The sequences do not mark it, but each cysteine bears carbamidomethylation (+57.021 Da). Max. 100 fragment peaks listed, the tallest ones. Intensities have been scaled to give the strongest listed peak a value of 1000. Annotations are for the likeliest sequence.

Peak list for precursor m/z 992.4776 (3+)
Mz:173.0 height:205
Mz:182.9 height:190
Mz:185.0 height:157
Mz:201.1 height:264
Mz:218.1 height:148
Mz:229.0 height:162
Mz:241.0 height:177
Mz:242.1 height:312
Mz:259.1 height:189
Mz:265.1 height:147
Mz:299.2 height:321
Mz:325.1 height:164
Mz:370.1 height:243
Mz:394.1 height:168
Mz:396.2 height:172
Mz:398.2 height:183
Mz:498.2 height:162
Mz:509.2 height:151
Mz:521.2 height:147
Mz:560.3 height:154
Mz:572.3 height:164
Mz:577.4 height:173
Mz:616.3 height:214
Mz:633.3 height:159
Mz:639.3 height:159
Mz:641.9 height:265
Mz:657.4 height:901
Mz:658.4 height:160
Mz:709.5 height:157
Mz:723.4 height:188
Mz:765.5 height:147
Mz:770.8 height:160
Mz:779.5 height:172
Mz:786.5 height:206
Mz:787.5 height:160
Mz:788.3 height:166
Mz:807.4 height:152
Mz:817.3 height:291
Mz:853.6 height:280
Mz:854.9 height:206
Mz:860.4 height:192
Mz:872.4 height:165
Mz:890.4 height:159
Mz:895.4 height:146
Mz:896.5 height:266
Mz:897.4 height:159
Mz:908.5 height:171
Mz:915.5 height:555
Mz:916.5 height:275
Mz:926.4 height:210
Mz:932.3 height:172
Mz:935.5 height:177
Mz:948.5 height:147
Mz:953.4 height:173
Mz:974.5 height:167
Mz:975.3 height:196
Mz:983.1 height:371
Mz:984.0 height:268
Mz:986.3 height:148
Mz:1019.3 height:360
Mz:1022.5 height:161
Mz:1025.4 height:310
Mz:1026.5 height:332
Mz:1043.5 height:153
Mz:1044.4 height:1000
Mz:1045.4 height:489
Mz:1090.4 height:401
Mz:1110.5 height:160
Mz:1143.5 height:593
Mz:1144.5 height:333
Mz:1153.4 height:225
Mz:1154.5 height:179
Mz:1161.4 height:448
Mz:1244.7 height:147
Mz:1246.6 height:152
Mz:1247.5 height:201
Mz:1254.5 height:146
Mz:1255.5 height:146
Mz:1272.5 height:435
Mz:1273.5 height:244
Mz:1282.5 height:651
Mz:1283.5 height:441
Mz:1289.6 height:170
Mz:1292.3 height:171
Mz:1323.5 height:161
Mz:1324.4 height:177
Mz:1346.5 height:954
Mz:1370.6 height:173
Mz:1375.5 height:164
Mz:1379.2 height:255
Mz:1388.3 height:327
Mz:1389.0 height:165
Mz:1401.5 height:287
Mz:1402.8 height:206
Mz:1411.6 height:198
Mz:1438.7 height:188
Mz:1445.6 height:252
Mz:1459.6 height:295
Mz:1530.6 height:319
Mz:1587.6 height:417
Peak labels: 394.1 -> y_4, 560.3 -> y_5 +R[Label:13C(6)15N(4)], 657.4 -> y_6 +P, 786.5 -> y_7 +E, 915.5 -> y_8 +E, 1044.4 -> y_9 +E, 1143.5 -> y_10 +V, 572.3 -> y_10^2, 1272.5 -> y_11 +E, 1401.5 -> y_12 +E, 1530.6 -> y_13 +E, 1244.7 -> y_20^2, 1323.5 -> y_22^2 +GT, 1388.3 -> y_23^2 +E, 1438.7 -> y_24^2 +T, 201.1 -> b_2 +VT, 896.5 -> b_8, 1025.4 -> b_9 +E, 1153.4 -> b_10 +Q, 577.4 -> b_10^2, 1282.5 -> b_11 +E, 641.9 -> b_11^2, 1445.6 -> b_12 +Y, 723.4 -> b_12^2, 788.3 -> b_13^2 +E, 1375.5 -> b_23^2, 1411.6 -> b_24^2 +A, 639.3 -> y_6-H2O, 1255.5 -> y_11-NH3, 173.0 -> a_2, 1254.5 -> a_11 or y_11-H2O, 986.3 -> prec-H2O^3, 658.4 -> y_6+i, 916.5 -> y_8+i, 1045.4 -> y_9+i, 1144.5 -> y_10+i, 1154.5 -> b_10+i, 1273.5 -> y_11+i, 1283.5 -> b_11+i
Best candidate: VTEGTIR[Label:13C(6)15N(4)]EEQEYEEEVEEEPR[Label:13C(6)15N(4)]PAAK[Label:13C(6)15N(2)], near certain, 99%
PTMs: a heavy SILAC label on R7, a heavy SILAC label on R21 and a heavy SILAC label on K25
Elemental formula: C106[13C]18H195N23[15N]10O50
Calculated monoisotopic mass: 2974.4038 Da
Share of listed intensity explained: 47%
Bonds covered: 20 of 24

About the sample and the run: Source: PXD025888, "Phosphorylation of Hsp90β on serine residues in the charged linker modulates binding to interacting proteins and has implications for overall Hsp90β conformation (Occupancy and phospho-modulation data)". Material from Homo sapiens was analysed. For these measurements the instrument was Orbitrap Fusion. The fragment scans are low resolution (about ±0.5 m/z).